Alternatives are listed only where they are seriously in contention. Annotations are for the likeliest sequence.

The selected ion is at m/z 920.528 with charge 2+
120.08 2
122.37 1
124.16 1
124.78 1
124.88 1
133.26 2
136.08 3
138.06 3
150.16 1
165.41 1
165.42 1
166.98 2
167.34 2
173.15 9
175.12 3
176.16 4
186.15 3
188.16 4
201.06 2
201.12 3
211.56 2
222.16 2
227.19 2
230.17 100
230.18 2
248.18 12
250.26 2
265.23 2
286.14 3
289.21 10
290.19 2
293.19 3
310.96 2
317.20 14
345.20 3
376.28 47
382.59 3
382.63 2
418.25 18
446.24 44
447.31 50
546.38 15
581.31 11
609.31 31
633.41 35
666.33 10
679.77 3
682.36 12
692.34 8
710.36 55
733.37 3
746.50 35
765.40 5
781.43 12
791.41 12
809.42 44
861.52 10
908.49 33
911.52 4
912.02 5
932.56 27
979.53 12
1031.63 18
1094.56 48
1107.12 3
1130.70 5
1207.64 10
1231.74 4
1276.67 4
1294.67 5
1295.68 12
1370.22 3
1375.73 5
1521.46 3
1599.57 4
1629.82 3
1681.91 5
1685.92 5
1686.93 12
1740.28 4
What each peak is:
immonium Y 136.08
int TV 201.12
tag ion 230.17
int VAD 286.14
a1 289.21
b1 317.20
y1 376.28
a2 418.25
b2 446.24
y2 447.31
y3 546.38
a3 581.31
b3 609.31
y4 633.41
a4 682.36
b4-H2O 692.34
b4 710.36
y5 746.50
a5 781.43
b5-H2O 791.41
b5 809.42
y6 861.52
b6 908.49
precursor-H2O²⁺ 911.52
precursor-NH3²⁺ 912.02
y7 932.56
b7 979.53
y8 1031.63
b8 1094.56
y9 1130.70
b9 1207.64
y10 1231.74
b10-H2O 1276.67
b10 1294.67
b11-H2O 1375.73
Possible peptides:
1. (tmt)-SEYTVVADISVAK(tmt), very high, 99%
Mods: a TMT 6/10/11-plex tag on the N-terminus and a TMT 6/10/11-plex tag on K13; Chemical formula: C77[13C]8H140N16[15N]2O26; Monoisotopic mass: 1839.0395 Da; Bond coverage: 12 of 12; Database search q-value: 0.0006; Observed mass: 1839.041 Da; Termini: one end was not made by the enzyme; Order taken from the database: none

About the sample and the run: The sample analysed here came from Homo sapiens. The sample: material: lung tissue; clinical group: never-smoker lung adenocarcinoma without EGFR or ALK alteration; extract: tryptic peptides, high-pH reversed-phase fraction, global proteome; fraction: 15. The proteins had been digested by trypsin. Peptides were fragmented with HCD and the spectra were recorded on Q Exactive.